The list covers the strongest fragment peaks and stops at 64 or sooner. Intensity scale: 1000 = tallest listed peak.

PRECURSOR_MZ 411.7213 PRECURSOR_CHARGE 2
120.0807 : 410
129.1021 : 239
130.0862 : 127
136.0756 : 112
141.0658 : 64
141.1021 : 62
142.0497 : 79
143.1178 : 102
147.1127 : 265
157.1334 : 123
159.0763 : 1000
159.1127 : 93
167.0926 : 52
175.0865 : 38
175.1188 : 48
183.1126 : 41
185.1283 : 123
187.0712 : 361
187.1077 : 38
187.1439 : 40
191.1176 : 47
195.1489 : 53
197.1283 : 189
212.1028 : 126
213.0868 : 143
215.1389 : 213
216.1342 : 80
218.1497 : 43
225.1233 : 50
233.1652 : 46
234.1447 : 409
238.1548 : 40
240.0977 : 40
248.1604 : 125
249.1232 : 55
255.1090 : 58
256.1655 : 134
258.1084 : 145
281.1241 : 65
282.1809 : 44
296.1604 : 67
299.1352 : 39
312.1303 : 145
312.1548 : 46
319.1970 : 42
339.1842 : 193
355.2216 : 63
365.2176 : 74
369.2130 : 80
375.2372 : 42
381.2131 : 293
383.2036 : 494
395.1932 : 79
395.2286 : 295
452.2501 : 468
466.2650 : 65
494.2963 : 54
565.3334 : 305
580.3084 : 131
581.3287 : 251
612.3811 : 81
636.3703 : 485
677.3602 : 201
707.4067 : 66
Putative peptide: N(deam)AALAFSK
Confidence: 99%
PTMs: deamidation on N1
Intensity explained: 53%
Backbone bonds with an ion: 7 of 7
Measured neutral mass: 821.428 Da
Residues whose order the peaks leave open: none
Marked peaks: y1 147.1127; y2 234.1447; y3 381.2131; y4 452.2501; y5 565.3334; y6 636.3703; y7 707.4067; b2 187.0712; b3 258.1084; y1-H2O 129.1021; y1-NH3 130.0862; y2-H2O 216.1342; b3-H2O 240.0977; a2 159.0763; int(AL-CO) 157.1334; int(AL) 185.1283; int(AAL) 256.1655; Imm-F 120.0807

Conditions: Biological source: Plasmodium berghei anka. Experimental condition: strain: ANKA; extract: anti-HA co-immunoprecipitation.